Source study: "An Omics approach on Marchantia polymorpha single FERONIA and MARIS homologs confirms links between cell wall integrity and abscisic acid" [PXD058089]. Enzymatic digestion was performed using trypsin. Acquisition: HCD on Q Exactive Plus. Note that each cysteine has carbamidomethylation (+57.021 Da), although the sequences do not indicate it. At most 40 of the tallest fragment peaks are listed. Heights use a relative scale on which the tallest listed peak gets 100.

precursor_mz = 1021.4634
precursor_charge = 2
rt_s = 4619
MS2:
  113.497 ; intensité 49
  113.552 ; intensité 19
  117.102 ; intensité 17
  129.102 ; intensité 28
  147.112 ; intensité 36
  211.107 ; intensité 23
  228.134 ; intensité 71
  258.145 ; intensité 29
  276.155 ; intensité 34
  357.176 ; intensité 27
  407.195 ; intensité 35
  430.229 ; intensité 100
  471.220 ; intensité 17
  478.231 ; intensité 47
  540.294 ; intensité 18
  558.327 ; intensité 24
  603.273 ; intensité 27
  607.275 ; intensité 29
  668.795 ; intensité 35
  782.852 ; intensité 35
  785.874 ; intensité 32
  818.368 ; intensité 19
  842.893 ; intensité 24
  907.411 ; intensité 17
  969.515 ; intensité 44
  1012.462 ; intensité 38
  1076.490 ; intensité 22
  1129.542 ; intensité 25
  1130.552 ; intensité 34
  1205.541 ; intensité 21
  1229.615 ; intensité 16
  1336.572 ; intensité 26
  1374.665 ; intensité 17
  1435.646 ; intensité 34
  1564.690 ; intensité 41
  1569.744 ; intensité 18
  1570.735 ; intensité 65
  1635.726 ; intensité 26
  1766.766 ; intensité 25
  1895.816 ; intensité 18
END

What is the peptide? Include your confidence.
LAEQAERYDEMVEAMEK
Conf.: 99%

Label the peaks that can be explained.
478.231 [y4]; 1564.690 [b13]; 1012.462 [p-H2O^2]; 147.112 [y1]; 668.795 [b11^2]; 407.195 [y3]; 782.852 [b13^2]; 276.155 [y2]; 1435.646 [b12]; 258.145 [y2-H2O]; 607.275 [y5]; 129.102 [y1-H2O]; 603.273 [b10^2]; 1635.726 [b14]; 1336.572 [b11]; 1766.766 [b15]; 1076.490 [b9]; 1205.541 [b10]; 818.368 [b14^2]; 1895.816 [b16]

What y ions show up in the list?
y1, y2, y3, y4 and y5.

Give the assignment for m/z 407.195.
m/z 407.195 is identified as y3, representing the last 3 residues (MEK), charge 1+.

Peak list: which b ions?
b9, b10, b11, b12, b13, b14, b15 and b16.

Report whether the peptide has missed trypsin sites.
1 in total, after R7.